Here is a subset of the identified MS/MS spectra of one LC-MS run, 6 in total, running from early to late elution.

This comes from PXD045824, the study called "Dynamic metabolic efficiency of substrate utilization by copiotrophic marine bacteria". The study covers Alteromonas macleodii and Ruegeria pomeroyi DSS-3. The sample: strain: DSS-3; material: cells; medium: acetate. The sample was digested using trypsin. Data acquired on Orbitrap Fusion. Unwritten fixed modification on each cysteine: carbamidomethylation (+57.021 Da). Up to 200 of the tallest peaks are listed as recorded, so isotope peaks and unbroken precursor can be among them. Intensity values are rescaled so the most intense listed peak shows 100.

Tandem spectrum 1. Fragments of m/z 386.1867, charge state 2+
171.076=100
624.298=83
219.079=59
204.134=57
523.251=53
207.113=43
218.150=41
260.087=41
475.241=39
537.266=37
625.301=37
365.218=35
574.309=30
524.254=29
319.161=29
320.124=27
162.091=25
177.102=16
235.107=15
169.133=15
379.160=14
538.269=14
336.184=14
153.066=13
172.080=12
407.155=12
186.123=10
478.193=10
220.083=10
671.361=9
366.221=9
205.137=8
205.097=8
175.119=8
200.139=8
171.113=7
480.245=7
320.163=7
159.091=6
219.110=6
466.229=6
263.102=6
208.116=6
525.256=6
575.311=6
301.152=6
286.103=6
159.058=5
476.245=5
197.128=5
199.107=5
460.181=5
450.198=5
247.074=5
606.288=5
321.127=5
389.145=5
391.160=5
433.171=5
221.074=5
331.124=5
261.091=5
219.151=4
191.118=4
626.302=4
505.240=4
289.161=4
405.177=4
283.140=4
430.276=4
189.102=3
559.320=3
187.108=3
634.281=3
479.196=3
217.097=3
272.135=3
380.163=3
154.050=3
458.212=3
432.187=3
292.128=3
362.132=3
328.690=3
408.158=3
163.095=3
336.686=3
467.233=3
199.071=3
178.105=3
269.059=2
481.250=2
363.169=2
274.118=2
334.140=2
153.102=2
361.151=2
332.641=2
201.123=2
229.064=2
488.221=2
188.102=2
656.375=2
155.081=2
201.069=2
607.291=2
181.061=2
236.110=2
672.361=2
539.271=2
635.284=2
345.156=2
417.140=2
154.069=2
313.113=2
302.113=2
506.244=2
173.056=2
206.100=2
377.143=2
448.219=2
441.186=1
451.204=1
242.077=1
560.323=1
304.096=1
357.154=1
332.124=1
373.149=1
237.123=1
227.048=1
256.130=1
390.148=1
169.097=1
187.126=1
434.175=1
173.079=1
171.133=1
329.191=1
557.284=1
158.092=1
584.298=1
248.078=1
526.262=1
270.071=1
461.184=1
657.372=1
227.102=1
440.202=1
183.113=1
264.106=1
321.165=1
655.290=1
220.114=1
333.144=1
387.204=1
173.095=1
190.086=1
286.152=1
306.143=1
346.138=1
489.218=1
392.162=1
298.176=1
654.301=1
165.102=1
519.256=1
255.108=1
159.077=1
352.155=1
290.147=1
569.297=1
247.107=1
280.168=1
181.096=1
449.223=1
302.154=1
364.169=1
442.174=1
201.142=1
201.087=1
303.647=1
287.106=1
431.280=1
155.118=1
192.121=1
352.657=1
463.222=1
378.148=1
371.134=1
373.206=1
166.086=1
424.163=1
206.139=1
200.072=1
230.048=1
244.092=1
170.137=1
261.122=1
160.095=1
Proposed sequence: FSGDFAK
Confidence in the match: 0.99
Also possible: none close
Modified residues: none
Calculated monoisotopic mass: 770.3599 Da
Protein's organism: Ruegeria pomeroyi
Ions assigned:
200.139,y2-18
201.123,y2-17
207.113,a2
208.116,a2 iso1
217.097,b2-18
218.150,y2
219.151,y2 iso1
235.107,b2
236.110,b2 iso1
242.077,internal SGD-18
260.087,internal SGD
261.091,internal SGD iso1
274.118,b3-18
292.128,b3
303.647,y6-18^2
320.124,internal GDF
321.127,internal GDF iso1
334.140,internal DFA
365.218,y3
366.221,y3 iso1
379.160,a4
380.163,a4 iso1
389.145,b4-18
390.148,b4-18 iso1
391.160,internal GDFA
392.162,internal GDFA iso1
407.155,b4
408.158,b4 iso1
463.222,y4-17
480.245,y4
481.250,y4 iso1
519.256,y5-18
537.266,y5
538.269,y5 iso1
539.271,y5 iso2
606.288,y6-18
607.291,y6-18 iso1
624.298,y6
625.301,y6 iso1
626.302,y6 iso2
Probable second peptide in the scan: DMGFDGK (2+), giving y2 204.134, b2 247.074, b3 304.096, y3 319.161, y4 466.229, y5 523.251

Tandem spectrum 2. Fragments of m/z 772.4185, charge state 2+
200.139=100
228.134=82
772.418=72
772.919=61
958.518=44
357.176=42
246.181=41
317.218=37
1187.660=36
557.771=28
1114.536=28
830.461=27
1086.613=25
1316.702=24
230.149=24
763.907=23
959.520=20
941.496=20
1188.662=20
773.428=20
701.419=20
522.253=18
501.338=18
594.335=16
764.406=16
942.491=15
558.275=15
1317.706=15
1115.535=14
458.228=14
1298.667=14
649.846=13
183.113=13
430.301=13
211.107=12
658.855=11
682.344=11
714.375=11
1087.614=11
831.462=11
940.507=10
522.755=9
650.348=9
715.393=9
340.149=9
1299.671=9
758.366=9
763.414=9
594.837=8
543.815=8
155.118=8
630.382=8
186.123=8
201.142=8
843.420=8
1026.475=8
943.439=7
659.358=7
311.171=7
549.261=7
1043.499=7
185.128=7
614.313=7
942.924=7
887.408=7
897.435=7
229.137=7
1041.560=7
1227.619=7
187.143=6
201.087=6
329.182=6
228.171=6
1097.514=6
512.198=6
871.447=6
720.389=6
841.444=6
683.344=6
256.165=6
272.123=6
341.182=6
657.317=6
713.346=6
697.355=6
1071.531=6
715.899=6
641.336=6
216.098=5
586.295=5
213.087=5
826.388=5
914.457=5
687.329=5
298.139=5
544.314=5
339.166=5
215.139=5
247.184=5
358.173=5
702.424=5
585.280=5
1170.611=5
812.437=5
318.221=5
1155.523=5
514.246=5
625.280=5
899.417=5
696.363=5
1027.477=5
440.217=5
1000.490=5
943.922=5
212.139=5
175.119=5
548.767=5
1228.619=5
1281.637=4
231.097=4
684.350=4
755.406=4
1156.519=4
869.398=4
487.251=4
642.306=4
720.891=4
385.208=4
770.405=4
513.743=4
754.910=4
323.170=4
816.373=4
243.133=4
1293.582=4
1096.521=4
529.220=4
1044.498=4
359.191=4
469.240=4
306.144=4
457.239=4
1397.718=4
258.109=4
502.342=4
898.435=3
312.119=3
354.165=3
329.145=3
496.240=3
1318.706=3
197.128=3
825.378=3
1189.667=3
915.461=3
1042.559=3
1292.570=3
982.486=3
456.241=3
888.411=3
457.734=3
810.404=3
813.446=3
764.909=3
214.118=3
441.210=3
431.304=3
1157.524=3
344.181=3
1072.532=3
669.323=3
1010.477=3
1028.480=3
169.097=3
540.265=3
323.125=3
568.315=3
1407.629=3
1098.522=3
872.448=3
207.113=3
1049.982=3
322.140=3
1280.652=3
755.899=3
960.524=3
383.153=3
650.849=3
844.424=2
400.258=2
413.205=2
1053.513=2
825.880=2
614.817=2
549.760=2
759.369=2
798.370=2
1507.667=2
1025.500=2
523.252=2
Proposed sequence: NLETKQEAEALAVK
Confidence in the match: 0.99
Also possible: none close
Modified residues: none
Calculated monoisotopic mass: 1542.8253 Da
Protein's organism: Ruegeria pomeroyi
Ions assigned:
185.128,internal AL
200.139,a2
201.087,internal EA
201.142,a2 iso1
211.107,b2-17
212.139,internal TK-18
213.087,internal ET-18
215.139,internal LE-28
228.134,b2
228.171,y2-18
229.137,b2 iso1
230.149,internal TK
231.097,internal ET
243.133,internal LE
246.181,y2
247.184,y2 iso1
256.165,internal ALA
258.109,internal QE
272.123,internal AEA
317.218,y3
318.221,y3 iso1
329.145,internal QEA
329.182,a3
339.166,b3-18
340.149,b3-17
341.182,internal ETK-18
344.181,internal LET
357.176,b3
359.191,internal ETK
385.208,internal AEAL
413.205,b7-18^2
430.301,y4
431.304,y4 iso1
440.217,b4-18
457.239,internal KQEA
457.734,b8^2
458.228,b4
487.251,internal ETKQ
501.338,y5
502.342,y5 iso1
513.743,b9-17^2
514.246,b9-17^2 iso1
522.253,b9^2
522.755,b9^2 iso1
523.252,b9^2 iso2
543.815,y10^2
544.314,y10^2 iso1
548.767,b10-18^2
549.261,b10-17^2
549.760,b10-17^2 iso1
557.771,b10^2
558.275,b10^2 iso1
594.335,y11^2
594.837,y11^2 iso1
614.313,b11^2
614.817,b11^2 iso1
630.382,y6
649.846,y12-18^2
650.348,y12-18^2 iso1
650.849,y12-18^2 iso2
658.855,y12^2
659.358,y12^2 iso1
696.363,b6-18
697.355,b6-17
701.419,y7
702.424,y7 iso1
714.375,b6
715.393,y13^2
715.899,y13^2 iso1
763.414,parent-18^2
763.907,parent-17^2
764.406,parent-17^2 iso1
764.909,parent-17^2 iso2
772.418,parent^2
772.919,parent^2 iso1
773.428,parent^2 iso2
826.388,b7-17
830.461,y8
831.462,y8 iso1
843.420,b7
844.424,b7 iso1
897.435,b8-17
898.435,b8-17 iso1
914.457,b8
915.461,b8 iso1
940.507,y9-18
941.496,y9-17
942.491,y9-17 iso1
958.518,y9
959.520,y9 iso1
960.524,y9 iso2
1026.475,b9-17
1027.477,b9-17 iso1
1028.480,b9-17 iso2
1043.499,b9
1044.498,b9 iso1
1086.613,y10
1087.614,y10 iso1
1096.521,b10-18
1097.514,b10-17
1098.522,b10-17 iso1
1114.536,b10
1115.535,b10 iso1
1187.660,y11
1188.662,y11 iso1
1189.667,y11 iso2
1227.619,b11
1228.619,b11 iso1
1280.652,b12-18
1281.637,b12-17
1298.667,b12
1299.671,b12 iso1
1316.702,y12
1317.706,y12 iso1
1318.706,y12 iso2
1397.718,b13

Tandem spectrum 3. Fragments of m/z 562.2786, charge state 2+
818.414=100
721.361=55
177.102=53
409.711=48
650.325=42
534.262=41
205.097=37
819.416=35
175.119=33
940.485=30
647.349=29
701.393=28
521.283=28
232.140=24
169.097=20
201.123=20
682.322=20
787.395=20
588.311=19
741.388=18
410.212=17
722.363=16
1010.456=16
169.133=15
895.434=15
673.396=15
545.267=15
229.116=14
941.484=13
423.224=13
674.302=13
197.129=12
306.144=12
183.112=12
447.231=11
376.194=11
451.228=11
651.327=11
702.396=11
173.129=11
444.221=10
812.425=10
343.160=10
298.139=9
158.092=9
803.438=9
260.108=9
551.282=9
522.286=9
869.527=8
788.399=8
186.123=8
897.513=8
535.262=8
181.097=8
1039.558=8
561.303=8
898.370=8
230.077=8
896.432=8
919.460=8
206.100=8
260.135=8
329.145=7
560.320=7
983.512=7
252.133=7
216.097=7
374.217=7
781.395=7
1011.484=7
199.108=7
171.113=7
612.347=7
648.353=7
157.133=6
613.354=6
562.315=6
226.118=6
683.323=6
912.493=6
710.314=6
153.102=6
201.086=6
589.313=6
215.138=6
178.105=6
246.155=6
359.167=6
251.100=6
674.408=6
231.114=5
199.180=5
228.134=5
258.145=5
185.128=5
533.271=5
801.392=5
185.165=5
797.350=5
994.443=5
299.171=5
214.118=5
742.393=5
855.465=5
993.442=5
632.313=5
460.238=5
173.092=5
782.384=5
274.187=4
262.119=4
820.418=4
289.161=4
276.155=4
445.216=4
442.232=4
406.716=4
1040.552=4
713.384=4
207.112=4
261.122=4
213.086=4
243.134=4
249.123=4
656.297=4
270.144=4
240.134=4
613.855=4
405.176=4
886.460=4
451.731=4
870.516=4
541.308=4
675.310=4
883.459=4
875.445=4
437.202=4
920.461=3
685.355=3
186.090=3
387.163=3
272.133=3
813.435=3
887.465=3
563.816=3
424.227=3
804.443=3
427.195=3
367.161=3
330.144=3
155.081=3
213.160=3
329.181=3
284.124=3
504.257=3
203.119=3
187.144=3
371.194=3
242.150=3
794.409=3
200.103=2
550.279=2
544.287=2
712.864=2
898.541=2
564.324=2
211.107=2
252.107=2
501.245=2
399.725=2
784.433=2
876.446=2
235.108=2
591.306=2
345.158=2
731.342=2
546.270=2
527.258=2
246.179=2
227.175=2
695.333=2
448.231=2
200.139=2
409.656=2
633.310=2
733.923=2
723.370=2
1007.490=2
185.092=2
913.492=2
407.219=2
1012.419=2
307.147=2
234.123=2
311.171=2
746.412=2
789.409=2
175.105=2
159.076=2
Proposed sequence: GFTPAEFQAR
Confidence in the match: 0.99
Also possible: none close
Modified residues: none
Calculated monoisotopic mass: 1122.5458 Da
Protein's organism: Ruegeria pomeroyi
Ions assigned:
158.092,y1-17
175.119,y1
177.102,a2
178.105,a2 iso1
205.097,b2
206.100,b2 iso1
246.155,y2
252.133,internal TPA-18
270.144,internal TPA
298.139,internal PAE
306.144,b3
307.147,b3 iso1
374.217,y3
387.163,internal EFQ-18
405.176,internal EFQ
409.711,y7^2
410.212,y7^2 iso1
451.228,y8-18^2
451.731,y8-18^2 iso1
460.238,y8^2
504.257,y4-17
521.283,y4
522.286,y4 iso1
632.313,y5-18
650.325,y5
651.327,y5 iso1
721.361,y6
722.363,y6 iso1
723.370,y6 iso2
801.392,y7-17
818.414,y7
819.416,y7 iso1
820.418,y7 iso2
919.460,y8
920.461,y8 iso1
Probable second peptide in the scan: IDNVMQFEK (2+), giving b2 229.116, y2 276.155, b3 343.160, y3 423.224, b4 442.232, y4 551.282, y5 682.322, y6 781.395, y7 895.434, y8 1010.456

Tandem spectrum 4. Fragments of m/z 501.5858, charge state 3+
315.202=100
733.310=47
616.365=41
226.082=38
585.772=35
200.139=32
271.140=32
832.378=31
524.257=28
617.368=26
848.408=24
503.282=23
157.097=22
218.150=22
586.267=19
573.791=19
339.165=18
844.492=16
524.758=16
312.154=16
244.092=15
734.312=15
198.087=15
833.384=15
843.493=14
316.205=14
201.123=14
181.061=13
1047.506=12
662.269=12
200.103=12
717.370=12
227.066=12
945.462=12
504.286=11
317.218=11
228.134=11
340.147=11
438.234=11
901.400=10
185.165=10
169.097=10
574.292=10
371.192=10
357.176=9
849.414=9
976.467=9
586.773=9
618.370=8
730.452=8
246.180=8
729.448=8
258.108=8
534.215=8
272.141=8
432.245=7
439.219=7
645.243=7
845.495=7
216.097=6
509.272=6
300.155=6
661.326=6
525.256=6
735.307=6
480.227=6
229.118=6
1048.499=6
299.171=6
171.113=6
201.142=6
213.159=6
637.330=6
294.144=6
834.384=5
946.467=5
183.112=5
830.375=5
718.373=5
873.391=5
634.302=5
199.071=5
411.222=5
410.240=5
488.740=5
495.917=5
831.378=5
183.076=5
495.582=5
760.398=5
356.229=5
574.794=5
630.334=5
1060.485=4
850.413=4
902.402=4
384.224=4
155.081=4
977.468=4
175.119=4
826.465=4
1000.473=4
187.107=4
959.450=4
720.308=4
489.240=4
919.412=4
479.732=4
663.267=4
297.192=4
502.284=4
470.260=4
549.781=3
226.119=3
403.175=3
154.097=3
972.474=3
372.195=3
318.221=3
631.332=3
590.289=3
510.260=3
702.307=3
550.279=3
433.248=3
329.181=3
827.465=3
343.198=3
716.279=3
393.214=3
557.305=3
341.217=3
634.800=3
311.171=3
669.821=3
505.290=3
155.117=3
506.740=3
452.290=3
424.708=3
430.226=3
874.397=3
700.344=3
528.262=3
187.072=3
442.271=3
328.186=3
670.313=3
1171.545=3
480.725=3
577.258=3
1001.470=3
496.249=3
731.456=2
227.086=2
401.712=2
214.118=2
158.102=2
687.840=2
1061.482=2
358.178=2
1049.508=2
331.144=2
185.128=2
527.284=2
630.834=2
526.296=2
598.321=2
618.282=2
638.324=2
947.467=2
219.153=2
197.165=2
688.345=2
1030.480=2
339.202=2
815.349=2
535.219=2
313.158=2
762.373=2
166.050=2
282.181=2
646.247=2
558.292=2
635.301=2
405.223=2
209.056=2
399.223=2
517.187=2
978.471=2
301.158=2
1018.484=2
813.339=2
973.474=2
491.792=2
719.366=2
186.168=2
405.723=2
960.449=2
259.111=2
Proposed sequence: QDIVAQMMRDPAK
Confidence in the match: 0.99
Also possible: none close
Modified residues: none
Calculated monoisotopic mass: 1501.7381 Da
Protein's organism: Ruegeria pomeroyi
Ions assigned:
169.097,internal PA
171.113,internal VA
185.165,internal IV-28
186.168,internal IV-28 iso1
200.103,internal AQ
200.139,y2-18
201.123,y2-17
201.142,y2-18 iso1
213.159,internal IV
216.097,a2
218.150,y2
219.153,y2 iso1
226.082,b2-18
227.066,b2-17
227.086,b2-18 iso1
229.118,internal DI
244.092,b2
297.192,y3-18
299.171,internal VAQ
315.202,y3
316.205,y3 iso1
328.186,internal DIV
329.181,a3
331.144,internal AQM
339.165,b3-18
340.147,b3-17
357.176,b3
358.178,b3 iso1
399.223,internal DIVA
403.175,internal MRD
424.708,y7^2
430.226,y4
438.234,b4-18
439.219,b4-17
479.732,y8-18^2
480.227,y8-17^2
480.725,y8-17^2 iso1
488.740,y8^2
489.240,y8^2 iso1
495.582,parent-18^3
495.917,parent-18^3 iso1
496.249,parent-18^3 iso2
509.272,b5-18
510.260,b5-17
524.257,y9^2
524.758,y9^2 iso1
525.256,y9^2 iso2
527.284,b5
528.262,b9-18^2
534.215,internal MMRD
535.219,internal MMRD iso1
573.791,y10^2
574.292,y10^2 iso1
574.794,y10^2 iso2
585.772,b10-18^2
586.267,b10-17^2
586.773,b10-17^2 iso1
630.334,y11^2
630.834,y11^2 iso1
631.332,y11^2 iso2
634.302,b11-18^2
634.800,b11-18^2 iso1
635.301,b11-18^2 iso2
637.330,b6-18
669.821,b12-18^2
670.313,b12-17^2
687.840,y12^2
688.345,y12^2 iso1
700.344,y6-17
717.370,y6
718.373,y6 iso1
848.408,y7
849.414,y7 iso1
850.413,y7 iso2
959.450,y8-17
960.449,y8-17 iso1
976.467,y8
977.468,y8 iso1
978.471,y8 iso2
1030.480,y9-17
1047.506,y9
Probable second peptide in the scan: GVNILADAVK (2+), giving b2 157.097, y2 246.180, b3 271.140, y3 317.218, b4 384.224, y4 432.245, y5 503.282, y6 616.365, y7 729.448, y8 843.493

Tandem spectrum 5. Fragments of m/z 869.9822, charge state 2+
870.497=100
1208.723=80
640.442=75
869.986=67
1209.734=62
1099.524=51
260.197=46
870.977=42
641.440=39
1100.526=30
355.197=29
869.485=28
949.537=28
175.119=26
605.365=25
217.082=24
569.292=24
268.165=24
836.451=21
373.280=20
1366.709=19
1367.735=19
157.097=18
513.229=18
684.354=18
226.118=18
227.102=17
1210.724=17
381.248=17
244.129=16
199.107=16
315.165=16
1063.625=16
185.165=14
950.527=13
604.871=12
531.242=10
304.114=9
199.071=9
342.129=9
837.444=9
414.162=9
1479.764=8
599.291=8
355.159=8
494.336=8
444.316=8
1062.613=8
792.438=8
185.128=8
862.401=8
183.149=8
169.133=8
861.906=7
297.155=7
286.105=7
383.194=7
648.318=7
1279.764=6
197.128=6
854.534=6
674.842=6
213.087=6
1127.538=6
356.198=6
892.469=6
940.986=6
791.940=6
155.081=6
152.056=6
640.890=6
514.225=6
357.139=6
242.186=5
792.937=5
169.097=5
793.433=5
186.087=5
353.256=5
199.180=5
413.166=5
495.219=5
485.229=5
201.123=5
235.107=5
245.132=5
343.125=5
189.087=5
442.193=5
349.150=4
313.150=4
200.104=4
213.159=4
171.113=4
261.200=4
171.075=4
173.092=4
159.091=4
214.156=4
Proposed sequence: GVSESAPEKVDPVALLK
Confidence in the match: 0.99
Also possible: none close
Modified residues: none
Calculated monoisotopic mass: 1737.9513 Da
Protein's organism: Ruegeria pomeroyi
Ions assigned:
157.097,b2
169.097,internal AP
169.133,internal PV-28
171.113,internal VA
185.128,internal AL
189.087,internal SE-28
197.128,internal PV
199.071,internal SE-18
199.107,internal PE-28
213.087,internal DP
217.082,internal SE
226.118,b3-18
227.102,internal PE
242.186,y2-18
244.129,b3
245.132,b3 iso1
260.197,y2
261.200,y2 iso1
268.165,internal PVA
286.105,internal SES-18
304.114,internal SES
355.159,b4-18
355.197,internal PEK
356.198,internal PEK iso1
373.280,y3
381.248,internal PVAL
383.194,internal DPVA
442.193,b5-18
444.316,y4
494.336,internal PVALL
513.229,b6-18
531.242,b6
569.292,internal PEKVD
604.871,y11^2
640.442,y6
641.440,y6 iso1
648.318,b13^2
674.842,b14-18^2
791.940,y15^2
792.438,y15^2 iso1
792.937,y15^2 iso2
793.433,y15^2 iso3
854.534,y8
869.986,parent^2
1099.524,b11
1100.526,b11 iso1
1208.723,y11
1209.734,y11 iso1
1279.764,y12
1479.764,b15

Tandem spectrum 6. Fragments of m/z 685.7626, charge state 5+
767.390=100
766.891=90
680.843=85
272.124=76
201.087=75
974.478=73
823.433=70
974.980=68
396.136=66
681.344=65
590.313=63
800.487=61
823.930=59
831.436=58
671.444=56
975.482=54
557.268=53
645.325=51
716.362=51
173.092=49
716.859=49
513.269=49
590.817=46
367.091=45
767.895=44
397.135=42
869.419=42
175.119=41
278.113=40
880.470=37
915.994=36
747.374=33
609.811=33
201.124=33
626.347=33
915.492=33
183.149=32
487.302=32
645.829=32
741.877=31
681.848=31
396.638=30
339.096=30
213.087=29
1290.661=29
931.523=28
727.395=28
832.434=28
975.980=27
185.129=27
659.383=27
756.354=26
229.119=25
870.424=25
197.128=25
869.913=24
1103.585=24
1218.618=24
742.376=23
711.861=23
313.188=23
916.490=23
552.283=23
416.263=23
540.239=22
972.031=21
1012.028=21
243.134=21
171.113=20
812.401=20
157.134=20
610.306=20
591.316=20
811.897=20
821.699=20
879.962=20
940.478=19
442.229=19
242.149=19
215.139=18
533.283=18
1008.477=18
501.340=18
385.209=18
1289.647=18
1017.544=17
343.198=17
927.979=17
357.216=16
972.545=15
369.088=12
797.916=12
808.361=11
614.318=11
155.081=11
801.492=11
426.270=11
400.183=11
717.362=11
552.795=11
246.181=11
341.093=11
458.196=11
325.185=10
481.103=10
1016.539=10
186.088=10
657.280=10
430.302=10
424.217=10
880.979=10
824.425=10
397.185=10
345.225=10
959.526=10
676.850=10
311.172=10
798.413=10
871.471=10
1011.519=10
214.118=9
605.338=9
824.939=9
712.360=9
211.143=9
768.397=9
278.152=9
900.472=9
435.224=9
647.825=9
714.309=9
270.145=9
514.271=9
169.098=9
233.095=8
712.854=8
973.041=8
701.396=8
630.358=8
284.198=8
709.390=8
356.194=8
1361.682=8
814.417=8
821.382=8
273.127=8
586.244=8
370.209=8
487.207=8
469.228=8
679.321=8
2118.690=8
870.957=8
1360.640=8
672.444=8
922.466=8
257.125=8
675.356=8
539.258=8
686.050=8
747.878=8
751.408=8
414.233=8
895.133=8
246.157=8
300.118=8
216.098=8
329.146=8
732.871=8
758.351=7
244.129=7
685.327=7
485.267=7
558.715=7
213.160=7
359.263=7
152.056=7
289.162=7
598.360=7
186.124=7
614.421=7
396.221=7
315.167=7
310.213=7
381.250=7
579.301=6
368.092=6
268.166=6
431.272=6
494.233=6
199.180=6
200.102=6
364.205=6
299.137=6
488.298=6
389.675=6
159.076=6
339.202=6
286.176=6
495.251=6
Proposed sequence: AEALGAITPDSTGGAAVLALLTAAADSGKGDTAAAVAR
Confidence in the match: 0.99
Also possible: none close
Modified residues: none
Calculated monoisotopic mass: 3423.7845 Da
Protein's organism: Ruegeria pomeroyi
Ions assigned:
173.092,a2
175.119,y1
186.088,internal GGA
200.102,internal GAA
201.087,b2
214.118,internal AAA
216.098,internal TGG
242.149,internal ALG
244.129,a3
246.157,y2
257.125,internal GGAA
268.166,internal AIT-18
272.124,b3
273.127,b3 iso1
284.198,internal AVL
286.176,internal AIT
300.118,internal PDS
313.188,internal ALGA
315.167,internal TAAA
329.146,internal AAAD
343.198,internal GAIT
345.225,y3
357.216,a4
385.209,b4
414.233,a5
416.263,y4
424.217,b5-18
442.229,b5
487.302,y5
495.251,b6-18
513.269,b6
514.271,b6 iso1
598.360,a7
609.811,y13^2
626.347,b7
645.325,y14^2
645.829,y14^2 iso1
659.383,y7
680.843,y15^2
681.344,y15^2 iso1
681.848,y15^2 iso2
709.390,b8-18
716.362,y16^2
716.859,y16^2 iso1
717.362,y16^2 iso2
727.395,b8
766.891,y17^2
767.390,y17^2 iso1
767.895,y17^2 iso2
768.397,y17^2 iso3
814.417,y9-17
823.433,y18^2
823.930,y18^2 iso1
824.425,y18^2 iso2
831.436,y9
832.434,y9 iso1
870.957,y19-18^2
871.471,y19-17^2
879.962,y19^2
880.470,y19^2 iso1
880.979,y19^2 iso2
915.492,y20^2
915.994,y20^2 iso1
916.490,y20^2 iso2
959.526,y10
972.031,y21^2
1016.539,y11
1103.585,y12
1218.618,y13
1289.647,y14